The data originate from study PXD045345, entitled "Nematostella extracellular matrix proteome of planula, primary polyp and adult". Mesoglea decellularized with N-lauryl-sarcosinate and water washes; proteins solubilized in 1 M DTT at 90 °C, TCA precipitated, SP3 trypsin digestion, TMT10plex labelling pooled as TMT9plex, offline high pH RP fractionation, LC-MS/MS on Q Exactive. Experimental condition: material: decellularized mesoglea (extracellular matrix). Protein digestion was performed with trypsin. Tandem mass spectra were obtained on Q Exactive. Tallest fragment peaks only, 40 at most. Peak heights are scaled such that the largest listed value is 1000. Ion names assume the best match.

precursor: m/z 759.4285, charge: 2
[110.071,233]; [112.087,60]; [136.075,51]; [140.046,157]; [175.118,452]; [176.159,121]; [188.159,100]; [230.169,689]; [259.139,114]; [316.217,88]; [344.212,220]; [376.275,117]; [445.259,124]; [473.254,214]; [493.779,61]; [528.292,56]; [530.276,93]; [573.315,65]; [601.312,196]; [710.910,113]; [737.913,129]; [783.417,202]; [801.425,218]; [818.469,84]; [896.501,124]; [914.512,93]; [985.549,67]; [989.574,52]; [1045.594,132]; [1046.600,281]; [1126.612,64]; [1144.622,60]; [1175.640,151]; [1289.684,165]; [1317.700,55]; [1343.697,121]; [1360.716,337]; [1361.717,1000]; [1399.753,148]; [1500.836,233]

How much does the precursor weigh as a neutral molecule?
1516.842 Da, where the mass equals 2 times (m/z − 1.00728).

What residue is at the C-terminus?
That is arginine (R).

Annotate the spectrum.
[(175.118, "y1 +R"), (818.469, "y8"), (1045.594, "y11 +GAV"), (344.212, "b1 +[TMT6plex]-N"), (473.254, "b2 +E"), (530.276, "b3 +G"), (601.312, "b4 +A"), (801.425, "b6 +VT"), (914.512, "b7 +L"), (985.549, "b8 +A"), (259.139, "y2-NH3"), (783.417, "b6-H2O"), (896.501, "b7-H2O"), (316.217, "a1"), (445.259, "a2"), (573.315, "a4"), (112.087, "imm(R-NH3)"), (230.169, "cleaved tag")]

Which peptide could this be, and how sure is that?
- [TMT6plex]-NEGAVTLASAVTR [0.99]

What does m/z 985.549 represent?
You are looking at b8 at m/z 985.549, which corresponds to the first 8 residues (NEGAVTLA), charge 1+.

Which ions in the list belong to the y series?
y1, y8 and y11.

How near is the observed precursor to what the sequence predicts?
Calculation gives m/z 759.4279, hence an error of +0.8 ppm.

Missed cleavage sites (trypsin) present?
There are none.